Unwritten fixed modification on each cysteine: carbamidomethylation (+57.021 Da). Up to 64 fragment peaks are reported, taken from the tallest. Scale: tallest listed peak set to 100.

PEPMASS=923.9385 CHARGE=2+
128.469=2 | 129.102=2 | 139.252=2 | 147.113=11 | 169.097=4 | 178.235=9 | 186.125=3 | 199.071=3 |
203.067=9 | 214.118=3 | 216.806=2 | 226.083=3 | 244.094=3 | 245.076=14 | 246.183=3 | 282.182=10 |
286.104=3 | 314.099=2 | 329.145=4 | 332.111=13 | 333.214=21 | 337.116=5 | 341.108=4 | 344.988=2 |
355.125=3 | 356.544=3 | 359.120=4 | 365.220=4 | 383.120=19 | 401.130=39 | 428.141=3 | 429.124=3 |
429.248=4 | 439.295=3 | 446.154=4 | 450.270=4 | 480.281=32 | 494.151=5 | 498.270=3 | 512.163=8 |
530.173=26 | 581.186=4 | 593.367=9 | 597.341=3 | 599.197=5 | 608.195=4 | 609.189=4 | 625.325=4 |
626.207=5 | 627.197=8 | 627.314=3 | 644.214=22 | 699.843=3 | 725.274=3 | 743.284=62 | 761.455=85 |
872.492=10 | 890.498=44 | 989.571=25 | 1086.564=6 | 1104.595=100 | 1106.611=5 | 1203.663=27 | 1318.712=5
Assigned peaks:
y1 +K	147.113
y2 +V	246.183
y3 +S	333.214
y4 +F	480.281
y5 +L	593.367
y7 +PA	761.455
y8 +E	890.498
y9 +V	989.571
y10 +D	1104.595
y11 +V	1203.663
b2 +(-17.03)-QS	199.071
b3 +S	286.104
b4 +D	401.130
b5 +E	530.173
b6 +N	644.214
b7 +V	743.284
y1-H2O	129.102
y8-H2O	872.492
b4-H2O	383.120
b5-H2O	512.163
b6-H2O	626.207
b7-H2O	725.274
int(PA)	169.097
int(NV-CO)	186.125
int(SD)	203.067
int(NV)	214.118
int(EN-H2O)	226.083
int(EN)	244.094
int(DE)	245.076
int(PAL)	282.182
int(SDE-H2O)	314.099
int(NVD)	329.145
int(SDE)	332.111
int(DEN-H2O)	341.108
int(DEN)	359.120
int(PALF)	429.248
int(SDEN)	446.154
Potential peptides:
* (-17.03)-QSSDENVDVEPALFSVK (confident)
Modifications: cyclisation to pyroglutamate on the N-terminus
Chemical formula: C80H123N19O31
Precursor error: -0.4 ppm
Matched intensity: 86%
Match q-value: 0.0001
Protein: DNA repair protein complementing XP-C cells homolog (LOC113508369, A0A7E5X1V4)
Location: 79-95
Neutral mass: 1845.862 Da
Order taken from the database: Q1-S2, P11-A12

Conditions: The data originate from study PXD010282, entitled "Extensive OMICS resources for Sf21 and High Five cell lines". Species listed for the study: Spodoptera frugiperda and Trichoplusia ni. Conditions of this sample: strain: High Five; material: cells; extract: tryptic peptides, high pH reversed-phase prefractionated; method: MaxQuant Andromeda peak list, HCD FTMS. The digest was prepared with trypsin. Charge deconvolution was applied to those fragments whose charge was readable.